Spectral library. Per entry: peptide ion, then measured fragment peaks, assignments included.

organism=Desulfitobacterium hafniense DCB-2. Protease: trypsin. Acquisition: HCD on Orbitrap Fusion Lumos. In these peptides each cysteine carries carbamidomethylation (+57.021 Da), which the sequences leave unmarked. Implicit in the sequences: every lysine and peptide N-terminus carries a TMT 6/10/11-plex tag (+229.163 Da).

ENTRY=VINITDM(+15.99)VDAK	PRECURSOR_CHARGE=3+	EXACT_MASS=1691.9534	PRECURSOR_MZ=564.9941
#mz  relative abundance  Ion
110.072  3
120.081  4
136.076  16
155.118  4
171.077  3
175.120  3
178.249  2
182.045  10
188.160  2
199.072  5  int TD-H2O
207.114  2
217.083  4  int TD
219.117  6
228.135  3  int IN
230.171  46  intact tag
246.044  2
263.071  12  int DM(+15.99)
274.188  3
278.688  2
279.099  4
301.245  11  a1
315.261  9
329.240  26  b1
343.256  10
364.119  5  int TDM(+15.99)
368.235  6
376.277  30  y1
376.749  11
385.754  3
400.277  4
414.330  2  a2
418.288  6
423.152  2
434.263  4
442.325  24  b2
447.315  62  y2
511.318  7
520.324  5
528.373  7  a3
544.331  6  y3-H2O
556.368  100  b3
561.339  2
562.342  81  y3
572.327  3
588.285  10
641.458  12  a4
661.411  22  y4
669.452  30  b4
671.394  4
676.865  2
707.359  3
726.474  2
735.354  9
742.460  3
744.448  5  y5-CH4SO
752.490  3  b5-H2O
770.501  9  b5
843.507  5
859.476  7  y6-CH4SO
867.517  3  b6-H2O
885.528  40  b6
968.565  3  b7-CH4SO
969.568  3  b7-CH4SO 13C
1032.564  4  b7
Posterior probability: 0.99

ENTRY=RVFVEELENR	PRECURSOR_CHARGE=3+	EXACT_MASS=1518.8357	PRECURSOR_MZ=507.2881
#mz  relative abundance  Ion
102.055  35  immonium E
112.087  13  immonium R-NH3
120.081  64  immonium F
158.093  22  y1-NH3
175.120  94  y1
193.640  23  b1(2+)
199.653  16
229.177  18
230.171  21  intact tag
255.110  14
272.137  38  y2-NH3
289.163  100  y2
302.712  24
316.710  17  b3(2+)
352.247  38
366.143  12
369.247  25
416.255  37
416.768  31
418.207  33  y3
430.766  48  b5(2+)
440.321  22
444.766  14
468.316  81  b2-NH3
480.303  24
481.290  45
494.300  47
495.287  100  b6(2+)
501.617  16  p-NH3(3+)
501.948  20  p-NH3(3+) 13C
531.291  56  y4
537.832  14
551.830  33  b7(2+)
552.331  33  b7(2+) 13C
553.837  24
567.835  77
587.391  13
602.353  12
602.856  13
615.385  90  b3-NH3
616.352  34  b8(2+)
616.853  44  b8(2+) 13C
624.377  24
642.324  13  y5-H2O
646.386  10
660.334  59  y5
673.871  16
681.866  18
681.906  47
683.370  25
690.433  42
714.454  28  b4-NH3
771.367  25  y6-H2O
789.378  76  y6
843.497  18  b5-NH3
860.524  14  b5
888.447  26  y7
961.571  15  a6
972.541  12  b6-NH3
989.567  37  b6
1035.515  16  y8
1135.587  11
1204.676  16
1206.671  13
Posterior probability: 0.99